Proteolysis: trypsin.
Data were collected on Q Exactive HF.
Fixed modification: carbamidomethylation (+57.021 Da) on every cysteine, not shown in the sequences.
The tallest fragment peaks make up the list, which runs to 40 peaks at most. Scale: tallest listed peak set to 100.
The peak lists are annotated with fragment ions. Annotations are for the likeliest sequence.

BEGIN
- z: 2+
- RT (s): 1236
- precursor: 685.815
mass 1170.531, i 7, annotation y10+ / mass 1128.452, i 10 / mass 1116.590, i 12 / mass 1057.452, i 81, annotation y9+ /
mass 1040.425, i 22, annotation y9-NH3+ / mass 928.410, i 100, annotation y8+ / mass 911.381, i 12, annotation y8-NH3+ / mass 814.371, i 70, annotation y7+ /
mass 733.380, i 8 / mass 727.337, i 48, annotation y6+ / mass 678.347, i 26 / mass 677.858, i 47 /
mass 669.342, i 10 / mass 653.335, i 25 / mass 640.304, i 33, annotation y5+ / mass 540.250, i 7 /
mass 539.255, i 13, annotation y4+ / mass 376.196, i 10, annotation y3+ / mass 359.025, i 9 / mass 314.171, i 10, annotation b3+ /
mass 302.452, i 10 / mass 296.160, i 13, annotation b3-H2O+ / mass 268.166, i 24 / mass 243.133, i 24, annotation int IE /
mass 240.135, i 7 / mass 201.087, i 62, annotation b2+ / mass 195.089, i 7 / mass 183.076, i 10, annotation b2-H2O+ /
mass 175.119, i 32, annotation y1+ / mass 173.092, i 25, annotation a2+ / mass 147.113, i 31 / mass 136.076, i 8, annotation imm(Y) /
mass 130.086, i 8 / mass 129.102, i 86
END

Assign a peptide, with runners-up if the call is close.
{"EAIENSSTYNSR": 0.99}